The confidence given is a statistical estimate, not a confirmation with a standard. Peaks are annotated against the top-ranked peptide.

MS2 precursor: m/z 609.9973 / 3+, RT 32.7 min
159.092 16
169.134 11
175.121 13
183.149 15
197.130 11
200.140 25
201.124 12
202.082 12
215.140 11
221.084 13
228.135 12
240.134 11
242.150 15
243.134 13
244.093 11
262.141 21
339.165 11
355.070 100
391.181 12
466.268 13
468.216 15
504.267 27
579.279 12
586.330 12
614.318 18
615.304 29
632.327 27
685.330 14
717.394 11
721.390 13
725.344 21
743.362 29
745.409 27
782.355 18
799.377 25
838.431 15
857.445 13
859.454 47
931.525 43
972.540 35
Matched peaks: y2 +DK 262.14 | y3 +E 391.18 | y4 +L 504.27 | y5 +Q 632.33 | y6 +I 745.41 | y7 +N 859.45 | y8 +L 972.54 | y12 2+ 721.39 | b5 614.32 | b6 +E 743.36 | y5-NH3 615.30 | b2-H2O 240.13 | b6-H2O 725.34 | b7-H2O 838.43 | internal IN-CO 200.14 | internal EI-CO 215.14 | internal IN 228.14 | internal IQ 242.15 | internal EI 243.13 | internal NE 244.09
Best candidate: EKEINELLNIQLEDK
Conf.: firm
Modified residues: none
Chemical formula: C79H134N20O29
Mass error: +4.1 ppm
Intensity explained: 52%
Bonds covered: 10 of 14
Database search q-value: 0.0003
Neutral mass: 1826.970 Da
Stretches of unproven order: E1-E3, I4-N5, D14-K15

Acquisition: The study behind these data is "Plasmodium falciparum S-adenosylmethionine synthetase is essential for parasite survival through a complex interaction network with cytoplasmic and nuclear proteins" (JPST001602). Digestion of the proteins employed trypsin. The method of fragmentation was HCD.